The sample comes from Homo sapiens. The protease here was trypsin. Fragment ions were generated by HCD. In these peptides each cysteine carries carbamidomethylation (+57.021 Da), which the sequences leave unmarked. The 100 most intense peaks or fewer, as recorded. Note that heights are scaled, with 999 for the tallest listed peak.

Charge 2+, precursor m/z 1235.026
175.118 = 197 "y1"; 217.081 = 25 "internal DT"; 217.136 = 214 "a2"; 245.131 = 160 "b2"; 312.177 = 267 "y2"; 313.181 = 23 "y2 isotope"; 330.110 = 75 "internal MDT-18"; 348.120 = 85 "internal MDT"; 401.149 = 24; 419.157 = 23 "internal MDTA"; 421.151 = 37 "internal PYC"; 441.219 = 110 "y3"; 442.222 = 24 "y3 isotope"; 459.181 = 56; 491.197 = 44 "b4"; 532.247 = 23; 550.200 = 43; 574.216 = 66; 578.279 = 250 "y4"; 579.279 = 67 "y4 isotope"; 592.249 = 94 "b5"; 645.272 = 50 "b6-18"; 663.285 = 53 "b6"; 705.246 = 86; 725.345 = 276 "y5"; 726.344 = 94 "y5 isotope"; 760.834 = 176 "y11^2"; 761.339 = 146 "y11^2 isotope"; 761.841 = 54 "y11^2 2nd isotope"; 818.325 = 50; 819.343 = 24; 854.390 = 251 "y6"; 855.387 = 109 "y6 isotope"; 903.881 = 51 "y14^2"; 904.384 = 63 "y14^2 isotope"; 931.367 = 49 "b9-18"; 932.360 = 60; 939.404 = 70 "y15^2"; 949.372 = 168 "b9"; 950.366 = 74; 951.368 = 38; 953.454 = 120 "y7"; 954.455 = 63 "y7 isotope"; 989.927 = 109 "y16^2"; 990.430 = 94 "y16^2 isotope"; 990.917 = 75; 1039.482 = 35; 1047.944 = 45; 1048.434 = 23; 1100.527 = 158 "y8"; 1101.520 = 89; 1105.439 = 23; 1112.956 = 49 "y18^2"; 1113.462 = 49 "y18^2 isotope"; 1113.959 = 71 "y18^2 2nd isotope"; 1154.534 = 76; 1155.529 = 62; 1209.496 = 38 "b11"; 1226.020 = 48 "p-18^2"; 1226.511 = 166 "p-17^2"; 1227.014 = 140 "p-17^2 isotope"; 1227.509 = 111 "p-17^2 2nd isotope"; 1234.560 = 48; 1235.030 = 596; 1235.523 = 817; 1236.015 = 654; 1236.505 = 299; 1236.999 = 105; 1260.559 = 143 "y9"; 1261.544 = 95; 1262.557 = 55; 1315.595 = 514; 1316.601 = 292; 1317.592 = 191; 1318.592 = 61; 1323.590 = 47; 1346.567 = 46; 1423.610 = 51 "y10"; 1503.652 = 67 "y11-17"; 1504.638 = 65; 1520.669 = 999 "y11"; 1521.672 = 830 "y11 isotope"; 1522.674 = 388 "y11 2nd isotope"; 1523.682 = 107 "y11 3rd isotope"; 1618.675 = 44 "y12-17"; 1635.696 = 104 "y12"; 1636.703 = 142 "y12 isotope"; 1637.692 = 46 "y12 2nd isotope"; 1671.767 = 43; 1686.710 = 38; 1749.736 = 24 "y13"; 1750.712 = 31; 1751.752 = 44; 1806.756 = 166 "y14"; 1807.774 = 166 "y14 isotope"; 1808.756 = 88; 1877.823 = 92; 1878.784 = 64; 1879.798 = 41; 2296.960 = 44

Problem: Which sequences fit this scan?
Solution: MIMDTAGNDPYCFVEFHEHR
Confidence in the match: 0.99

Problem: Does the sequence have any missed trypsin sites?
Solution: Count: 0.

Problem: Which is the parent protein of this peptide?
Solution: Cytotoxic granule associated RNA binding protein TIA1 (TIA1, P31483), residues 38 to 57.

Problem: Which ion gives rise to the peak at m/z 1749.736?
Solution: Peak m/z 1749.736 -> y13: the last 13 residues (NDPYCFVEFHEHR), charge 1+.